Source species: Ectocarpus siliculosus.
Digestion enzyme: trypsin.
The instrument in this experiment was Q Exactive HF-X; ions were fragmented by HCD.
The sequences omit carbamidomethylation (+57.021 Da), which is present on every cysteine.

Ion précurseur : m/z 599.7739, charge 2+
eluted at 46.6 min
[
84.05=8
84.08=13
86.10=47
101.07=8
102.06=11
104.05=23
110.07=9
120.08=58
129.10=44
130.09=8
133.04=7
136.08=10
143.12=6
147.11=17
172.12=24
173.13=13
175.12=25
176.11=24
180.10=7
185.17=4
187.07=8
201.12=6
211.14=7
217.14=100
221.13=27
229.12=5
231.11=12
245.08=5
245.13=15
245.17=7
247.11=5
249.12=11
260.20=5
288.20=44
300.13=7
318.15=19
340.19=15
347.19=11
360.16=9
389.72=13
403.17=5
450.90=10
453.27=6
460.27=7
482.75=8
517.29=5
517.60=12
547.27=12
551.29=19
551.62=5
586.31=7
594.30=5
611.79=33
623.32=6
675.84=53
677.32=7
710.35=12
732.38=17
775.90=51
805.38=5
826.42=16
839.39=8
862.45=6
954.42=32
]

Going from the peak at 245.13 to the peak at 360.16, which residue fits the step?
The residue mass of aspartate (D) is 115.03, which matches the gap of 115.03.

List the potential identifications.
  MIDESGYDIR (confidence 0.99)

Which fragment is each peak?
- 175.12: y1+ +R
- 288.20: y2+ +I
- 623.32: y5+ +GYD
- 710.35: y6+ +S
- 839.39: y7+ +E
- 954.42: y8+ +D
- 245.13: b2+ +MI
- 360.16: b3+ +D
- 217.14: a2+
- 84.05: E-H2O immonium
- 86.10: L/I immonium
- 102.06: E immonium
- 104.05: M immonium
- 136.08: Y immonium

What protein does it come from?
Ribulose-phosphate 3-epimerase (RPE, D8LBH8), residues 211 to 220.

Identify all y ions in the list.
y1, y2, y5, y6, y7 and y8.

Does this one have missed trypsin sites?
The peptide contains none.